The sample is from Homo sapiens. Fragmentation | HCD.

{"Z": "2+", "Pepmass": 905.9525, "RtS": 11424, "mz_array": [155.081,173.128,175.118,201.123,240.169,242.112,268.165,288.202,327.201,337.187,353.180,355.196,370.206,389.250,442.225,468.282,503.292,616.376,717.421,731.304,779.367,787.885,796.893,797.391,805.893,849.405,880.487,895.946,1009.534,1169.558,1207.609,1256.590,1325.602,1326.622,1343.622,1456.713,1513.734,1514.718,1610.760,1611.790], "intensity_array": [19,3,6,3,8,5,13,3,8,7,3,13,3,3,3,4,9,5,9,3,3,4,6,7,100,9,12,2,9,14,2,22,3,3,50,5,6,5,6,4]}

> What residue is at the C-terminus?
Arginine (R).

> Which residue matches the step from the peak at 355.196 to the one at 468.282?
A gap of 113.086 fits leucine or isoleucine (L/I), residue mass 113.084.

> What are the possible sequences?
1. ISPGISSC(cam)EYTLNTLR | 99%

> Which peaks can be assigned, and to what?
int PG: 155.081
a2: 173.128
y1: 175.118
b2: 201.123
int SPG: 242.112
int PGI: 268.165
y2: 288.202
a4: 327.201
b4-H2O: 337.187
b4: 355.196
y3: 389.250
int PGISS: 442.225
b5: 468.282
y4: 503.292
y5: 616.376
y6: 717.421
y14-H2O 2+: 796.893
y14-H2O 2+ 13C: 797.391
y14 2+: 805.893
y15 2+: 849.405
y7: 880.487
y8: 1009.534
y9: 1169.558
y10: 1256.590
y11-H2O: 1325.602
y11: 1343.622
y12: 1456.713
y13: 1513.734

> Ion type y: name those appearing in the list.
y1, y2, y3, y4, y5, y6, y7, y8, y9, y10, y11, y12, y13, y14 and y15.